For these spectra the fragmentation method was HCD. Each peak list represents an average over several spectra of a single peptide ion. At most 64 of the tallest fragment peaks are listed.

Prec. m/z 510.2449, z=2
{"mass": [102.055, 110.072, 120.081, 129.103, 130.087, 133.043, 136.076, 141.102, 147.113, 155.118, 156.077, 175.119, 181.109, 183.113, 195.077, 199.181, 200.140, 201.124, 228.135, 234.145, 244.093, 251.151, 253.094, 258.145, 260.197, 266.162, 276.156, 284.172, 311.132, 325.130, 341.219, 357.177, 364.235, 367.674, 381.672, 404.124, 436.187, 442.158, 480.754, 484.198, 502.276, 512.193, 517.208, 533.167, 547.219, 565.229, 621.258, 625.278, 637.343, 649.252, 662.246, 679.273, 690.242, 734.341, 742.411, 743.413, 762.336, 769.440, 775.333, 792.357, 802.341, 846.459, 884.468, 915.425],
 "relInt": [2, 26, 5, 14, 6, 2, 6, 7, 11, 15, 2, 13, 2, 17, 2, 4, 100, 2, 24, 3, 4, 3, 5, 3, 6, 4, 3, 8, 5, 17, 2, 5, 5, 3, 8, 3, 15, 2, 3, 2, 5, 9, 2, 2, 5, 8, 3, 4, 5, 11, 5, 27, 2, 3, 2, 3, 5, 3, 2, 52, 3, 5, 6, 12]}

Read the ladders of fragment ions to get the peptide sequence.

Neutral mass 1018.475 Da (precursor m/z 510.2449, 2+).

y series, C-terminal end first, starting from the mass of water plus a proton (19.018):
y1 147.113: +128.095 = K
y2 276.156: +129.043 = E
y 436.187: +160.031 = a gap that may be C + G (this step gives no order)
y 565.229: +129.042 = E
y 679.273: +114.044 = N
y 792.357: +113.084 = L/I
MH+ exceeds the last y ion by 227.13, corresponding to a gap that may be A + R, or L/I + N, or Q + V (this step gives no order)

b ladder as read from the N-terminus, with a proton (1.007) as the base:
b2 228.135: +227.128 = a gap that may be A + R, or L/I + N, or Q + V (this step gives no order)
b3 341.219: +113.084 = L/I

What the steps support is (227.128 Da)LNE(160.031 Da)EK; they leave the rest open. Any L could be I.

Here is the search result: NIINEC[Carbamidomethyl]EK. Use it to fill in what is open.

NI weighs 227.127, for the gap of 227.128.
C[Carbamidomethyl] weighs 160.031, for the gap of 160.031.
Calculated mass 1018.475 Da; observed 1018.475 Da.

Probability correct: 0.99
Fragment ions: 147.11 [y1] | 276.16 [y2] | 436.19 [y3] | 565.23 [y4] | 679.27 [y5] | 792.36 [y6] | 228.14 [b2] | 341.22 [b3] | 129.10 [y1-H2O] | 130.09 [y1-NH3] | 258.15 [y2-H2O] | 547.22 [y4-H2O] | 662.25 [y5-NH3] | 775.33 [y6-NH3] | 200.14 [a2] | 244.09 [int. NE] | 357.18 [int. INE] | 404.12 [int. NEC[Carbamidomethyl]] | 517.21 [int. INEC[Carbamidomethyl]] | 533.17 [int. NEC[Carbamidomethyl]E] | 102.06 [imm. E] | 133.04 [imm. C(cam)]